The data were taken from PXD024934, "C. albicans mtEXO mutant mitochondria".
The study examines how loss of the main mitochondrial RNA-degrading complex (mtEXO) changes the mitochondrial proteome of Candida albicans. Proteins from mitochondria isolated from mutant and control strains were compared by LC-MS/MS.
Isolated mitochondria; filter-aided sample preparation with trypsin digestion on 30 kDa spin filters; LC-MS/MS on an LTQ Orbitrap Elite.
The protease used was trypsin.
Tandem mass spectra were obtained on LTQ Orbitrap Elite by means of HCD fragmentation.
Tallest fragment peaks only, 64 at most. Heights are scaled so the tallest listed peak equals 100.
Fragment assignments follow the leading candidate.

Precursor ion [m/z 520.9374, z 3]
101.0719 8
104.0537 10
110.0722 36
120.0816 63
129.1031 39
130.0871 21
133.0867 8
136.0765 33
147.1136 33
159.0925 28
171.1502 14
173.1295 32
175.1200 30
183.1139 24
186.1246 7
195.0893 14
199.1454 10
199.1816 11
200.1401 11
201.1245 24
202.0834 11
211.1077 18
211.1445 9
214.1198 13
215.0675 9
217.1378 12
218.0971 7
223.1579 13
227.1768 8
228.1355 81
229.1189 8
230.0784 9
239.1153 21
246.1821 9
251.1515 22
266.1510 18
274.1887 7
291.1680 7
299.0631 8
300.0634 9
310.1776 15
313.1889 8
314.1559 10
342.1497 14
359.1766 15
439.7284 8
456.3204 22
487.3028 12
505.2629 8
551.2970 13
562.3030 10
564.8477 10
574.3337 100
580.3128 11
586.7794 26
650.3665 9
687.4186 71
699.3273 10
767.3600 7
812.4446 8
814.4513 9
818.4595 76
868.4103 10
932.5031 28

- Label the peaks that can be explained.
  147.1136  y1 +K
310.1776  y2 +Y
767.3600  y6
868.4103  y7 +T
251.1515  b2 +HL
580.3128  b5 +IES
129.1031  y1-H2O
130.0871  y1-NH3
562.3030  b5-H2O
223.1579  a2
110.0722  H immonium
136.0765  Y immonium

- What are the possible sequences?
    HLIESITDDNLYK: 99%
Probable co-eluting peptide: THVNVVVIGHVDSGK, charge 3, m/z 520.96; its peaks: b2 239.1153, y3 291.1680, y5 505.2629, b5 551.2970, b6 650.3665